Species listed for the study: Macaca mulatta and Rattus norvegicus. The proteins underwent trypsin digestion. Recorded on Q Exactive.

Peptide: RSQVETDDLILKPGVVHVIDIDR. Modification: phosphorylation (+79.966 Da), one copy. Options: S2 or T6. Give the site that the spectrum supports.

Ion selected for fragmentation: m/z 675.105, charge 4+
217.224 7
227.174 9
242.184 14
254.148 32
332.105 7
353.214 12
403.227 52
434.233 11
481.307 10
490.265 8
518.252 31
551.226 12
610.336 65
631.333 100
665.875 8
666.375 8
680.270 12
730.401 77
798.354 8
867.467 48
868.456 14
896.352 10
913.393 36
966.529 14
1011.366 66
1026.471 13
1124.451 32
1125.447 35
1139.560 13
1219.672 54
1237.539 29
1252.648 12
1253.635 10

Site = S2; peptide = RS[Phospho]QVETDDLILKPGVVHVIDIDR. The fragment evidence, b4 at 551.226 and b5 at 680.270, agrees with S2 but not with T6.

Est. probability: 98%
Marked peaks: y3 +IDR (403.227), y4 +D (518.252), y5 +I (631.333), y6 +V (730.401), y7 +H (867.467), y7++ (434.233), y8 +V (966.529), y11 +PGV (1219.672), y11++ (610.336), b4 (551.226), b5 +E (680.270), b7 +TD (896.352), b8 +D (1011.366), b9 +L (1124.451), b10 +I (1237.539), y12-NH3++ (665.875), b8-H3PO4 (913.393), b9-H3PO4 (1026.471), b10-H3PO4 (1139.560), b11-H3PO4 (1252.648), b22-NH3++ (1253.635), internal LI (227.174), internal LK (242.184), internal PGV (254.148), internal TDD (332.105), internal PGVV (353.214), y12-NH3++ isotope (666.375), b9 isotope (1125.447)